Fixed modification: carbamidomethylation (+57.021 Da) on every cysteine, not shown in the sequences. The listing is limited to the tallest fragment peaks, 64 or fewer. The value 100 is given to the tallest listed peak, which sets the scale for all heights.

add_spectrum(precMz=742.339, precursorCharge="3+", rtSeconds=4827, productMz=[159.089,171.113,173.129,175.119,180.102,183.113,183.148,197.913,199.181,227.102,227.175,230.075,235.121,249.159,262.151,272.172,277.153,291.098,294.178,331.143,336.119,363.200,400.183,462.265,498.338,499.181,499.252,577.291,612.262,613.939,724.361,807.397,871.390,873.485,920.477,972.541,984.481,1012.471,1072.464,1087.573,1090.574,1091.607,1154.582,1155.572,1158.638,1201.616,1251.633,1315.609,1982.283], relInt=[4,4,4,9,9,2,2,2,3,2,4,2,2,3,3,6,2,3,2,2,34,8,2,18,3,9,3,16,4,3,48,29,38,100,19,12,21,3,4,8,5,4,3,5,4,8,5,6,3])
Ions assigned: y1 (175.119), int(II-CO) (199.181), int(II) (227.175), int(YI-CO) (249.159), y2 (262.151), int(YI) (277.153), int(CGI) (331.143), b3 (336.119), y3 (363.200), y4 (462.265), b4 (499.181), y5 (577.291), b5 (612.262), y6 (724.361), y7-CH4SO (807.397), y7 (871.390), y8-CH4SO (920.477), y8 (984.481), y10 (1154.582)
Best candidate: DGYYINGQCGIIM(ox)FDVTSR
Posterior probability: 99%
Modifications: oxidation on M13; Elemental formula: C96H145N25O32S2; Calculated monoisotopic mass: 2223.9929 Da; Explained intensity: 55%; Bond coverage: 12 of 18; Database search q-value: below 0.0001
Probable co-eluting peptide: IGINDVPYDLLPR, 2+, precursor 742.91. Ions: b2 (171.113), y2 (272.172), y4 (498.338), y7 (873.485), y9 (1087.573), y10 (1201.616)

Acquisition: Organism of origin: Sordaria macrospora. Sample conditions: strain: R19027 (wild type); genotype: wild type; genome: PRJNA391581; material: mycelium; time: 7 days; medium: BMM liquid medium; method: trypsin digestion, pH 8. Proteins were cut into peptides with trypsin.